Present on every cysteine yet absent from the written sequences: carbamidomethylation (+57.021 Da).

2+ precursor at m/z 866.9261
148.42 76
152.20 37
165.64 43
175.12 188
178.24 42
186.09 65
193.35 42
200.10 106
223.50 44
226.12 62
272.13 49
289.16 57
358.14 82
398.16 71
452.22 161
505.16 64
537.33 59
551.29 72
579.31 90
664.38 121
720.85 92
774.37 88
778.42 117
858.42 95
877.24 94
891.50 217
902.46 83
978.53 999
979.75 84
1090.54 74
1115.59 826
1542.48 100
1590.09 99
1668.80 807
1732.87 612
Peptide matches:
#1 NAGDM[+15.9949]IHSLNLVYNR	99%
Modifications: oxidation on M5; Chemical formula: C73H117N23O24S; Intensity explained: 53%; Cleavages seen: 12 of 14; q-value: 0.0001
Labelled peaks: 175.12 y1, 289.16 y2, 452.22 y3, 551.29 y4, 664.38 y5, 778.42 y6, 891.50 y7, 978.53 y8, 1115.59 y9, 186.09 b2, 358.14 b4, 505.16 b5, 272.13 y2-NH3, 858.42 prec-NH3²⁺

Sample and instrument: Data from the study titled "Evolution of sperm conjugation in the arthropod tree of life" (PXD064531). Recorded for this sample: organism: Cuerna striata; material: spermatostyles (pooled from several males); extract: SDS-PAGE gel slice, in-gel tryptic digest; fraction: gel slice 3. Digestion of the proteins employed trypsin. Mass spectrometer used: Orbitrap Fusion Lumos.